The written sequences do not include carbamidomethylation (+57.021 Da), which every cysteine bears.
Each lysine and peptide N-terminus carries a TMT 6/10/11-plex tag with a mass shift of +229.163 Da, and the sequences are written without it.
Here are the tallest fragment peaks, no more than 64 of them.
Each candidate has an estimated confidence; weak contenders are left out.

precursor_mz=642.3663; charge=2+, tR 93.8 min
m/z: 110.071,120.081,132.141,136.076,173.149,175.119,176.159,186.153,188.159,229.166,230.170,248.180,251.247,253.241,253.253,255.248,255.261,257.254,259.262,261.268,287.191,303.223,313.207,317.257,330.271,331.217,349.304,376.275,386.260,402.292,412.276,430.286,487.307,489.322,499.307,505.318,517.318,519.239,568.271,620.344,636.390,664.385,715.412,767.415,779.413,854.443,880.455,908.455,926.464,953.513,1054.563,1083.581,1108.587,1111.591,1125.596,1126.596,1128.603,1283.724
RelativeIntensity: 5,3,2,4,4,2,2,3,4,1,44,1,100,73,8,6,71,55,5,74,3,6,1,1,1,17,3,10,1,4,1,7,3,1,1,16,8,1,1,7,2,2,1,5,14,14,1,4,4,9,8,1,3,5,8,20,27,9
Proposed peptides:
1. TVSFDEK, probability 99%
Elemental formula: C52[13C]8H96N10[15N]2O18
Calculated monoisotopic mass: 1282.7175 Da
Explained intensity: 27%
Backbone bonds with an ion: 6 of 6
Observed mass: 1282.718 Da
Stretches of unproven order: none
Explained peaks: 376.275 y1, 505.318 y2, 620.344 y3, 767.415 y4, 854.443 y5, 953.513 y6, 331.217 b1, 430.286 b2, 517.318 b3, 664.385 b4, 779.413 b5, 908.455 b6, 487.307 y2-H2O, 412.276 b2-H2O, 499.307 b3-H2O, 303.223 a1, 402.292 a2, 489.322 a3, 636.390 a4, 880.455 a6, 1283.724 precursor, 120.081 Imm-F, 230.170 whole tag

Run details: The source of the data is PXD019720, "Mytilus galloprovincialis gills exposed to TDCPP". Sampled organism(s): Mytilus galloprovincialis. Conditions of this sample: run type: fraction series; material: gills; mixed conditions: control, solvent control (acetone) and TDCPP 10 µg/L at 7 and 28 days; extract: high pH reversed-phase peptide fraction; fraction: fraction 4. For digestion, trypsin was used. Instrument | LTQ Orbitrap Elite.